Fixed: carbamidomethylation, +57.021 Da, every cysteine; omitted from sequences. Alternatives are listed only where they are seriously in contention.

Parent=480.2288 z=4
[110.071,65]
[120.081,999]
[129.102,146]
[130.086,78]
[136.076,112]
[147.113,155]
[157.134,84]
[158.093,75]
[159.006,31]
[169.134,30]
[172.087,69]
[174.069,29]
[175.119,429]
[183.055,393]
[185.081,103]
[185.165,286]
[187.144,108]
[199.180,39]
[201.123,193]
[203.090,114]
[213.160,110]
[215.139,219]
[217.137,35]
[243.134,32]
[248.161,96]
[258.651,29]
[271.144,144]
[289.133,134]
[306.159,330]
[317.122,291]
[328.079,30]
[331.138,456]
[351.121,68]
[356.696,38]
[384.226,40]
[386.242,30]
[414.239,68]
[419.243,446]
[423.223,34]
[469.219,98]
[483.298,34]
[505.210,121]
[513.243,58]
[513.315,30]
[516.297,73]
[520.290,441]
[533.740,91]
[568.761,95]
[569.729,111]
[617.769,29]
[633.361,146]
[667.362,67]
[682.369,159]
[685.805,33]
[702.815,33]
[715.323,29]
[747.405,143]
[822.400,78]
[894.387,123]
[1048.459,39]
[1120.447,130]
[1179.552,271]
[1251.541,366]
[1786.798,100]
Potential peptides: {"AALDDIDDFTSSFTMIR": "probable, 85%", "AALDDIDDFTSSFTIMR": "outside chance, 5%"}
The order of two neighbouring residues is in doubt.
Elemental formula: C83H128N20O30S; Error: +1.8 ppm; Explained intensity: 31%; Bonds covered: 4 of 16; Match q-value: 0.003; Source protein: ADP-ribosylation factor GTPase-activating protein 3 (LOC113500324, A0A7E5W8B3); Position in protein: 305-321; Organism: Trichoplusia ni; Precursor neutral mass: 1916.886 Da
Peaks accounted for (best match): y1 175.119 | y3 419.243 | y4 520.290 | y5 667.362 | b12 1251.541 | y1-17 158.093 | imm. F 120.081

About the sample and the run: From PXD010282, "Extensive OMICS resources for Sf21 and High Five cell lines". Organisms in this study: Spodoptera frugiperda and Trichoplusia ni. The sample: strain: Sf21; material: cells; extract: tryptic peptides, high pH reversed-phase prefractionated; method: MaxQuant Andromeda peak list, HCD FTMS. Digestion of the proteins employed trypsin. These are deconvoluted peaks, so an ion of higher charge, the precursor included, can appear at its 1+ m/z.